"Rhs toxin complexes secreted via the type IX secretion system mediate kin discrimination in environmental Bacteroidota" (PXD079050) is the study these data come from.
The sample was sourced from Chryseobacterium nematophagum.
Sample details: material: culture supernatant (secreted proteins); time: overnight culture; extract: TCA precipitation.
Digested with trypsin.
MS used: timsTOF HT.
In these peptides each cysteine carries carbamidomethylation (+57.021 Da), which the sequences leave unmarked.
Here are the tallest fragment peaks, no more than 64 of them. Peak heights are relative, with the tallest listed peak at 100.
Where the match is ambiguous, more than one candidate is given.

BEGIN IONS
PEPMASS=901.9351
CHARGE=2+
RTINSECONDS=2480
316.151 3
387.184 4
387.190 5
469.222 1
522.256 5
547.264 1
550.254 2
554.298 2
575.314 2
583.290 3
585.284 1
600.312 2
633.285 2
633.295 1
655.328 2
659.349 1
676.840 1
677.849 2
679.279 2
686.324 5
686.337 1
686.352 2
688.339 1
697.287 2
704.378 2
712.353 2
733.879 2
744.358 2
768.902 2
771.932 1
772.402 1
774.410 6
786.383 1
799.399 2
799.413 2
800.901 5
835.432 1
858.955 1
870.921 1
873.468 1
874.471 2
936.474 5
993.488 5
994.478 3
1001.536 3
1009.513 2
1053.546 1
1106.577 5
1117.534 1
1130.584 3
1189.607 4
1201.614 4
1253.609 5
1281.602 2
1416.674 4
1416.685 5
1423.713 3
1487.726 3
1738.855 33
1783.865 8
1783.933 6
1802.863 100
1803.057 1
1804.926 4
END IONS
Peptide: SDIAYM(ox)LGHLYYANR
Posterior probability: 0.99
Calculated mass: 1801.8458 Da | Explained intensity: 58% | Bond coverage: 9 of 14 | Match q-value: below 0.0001 | From protein: Outer membrane protein assembly factor BamD (bamD, A0A3M7TGE9) | Position in protein: 178-192 | Protein's organism: Chryseobacterium nematophagum | Observed mass: 1801.856 Da | Order not shown by the fragments: S1-D2, Y11-R15
Peak identities: y5 at 686.324, y6 at 799.413, y7 at 936.474, y8 at 993.488, y9 at 1106.577, y10 at 1253.609, y11 at 1416.674, y12 at 1487.726, y12++ at 744.358, y13++ at 800.901, b3 at 316.151, b4 at 387.190, b5 at 550.254, b6 at 697.287, b10 at 1117.534, y10-CH4SO at 1189.607, y12-CH4SO at 1423.713, y13-CH4SO++ at 768.902, b6-CH4SO at 633.285, b6-H2O at 679.279, a5 at 522.256, parent at 1802.863
Probable co-eluting peptide: QMINIAEQVAQNNSIK (2+, m/z 900.97): y5 at 575.314, y7 at 774.410, y9 at 1001.536, y10 at 1130.584, y11 at 1201.614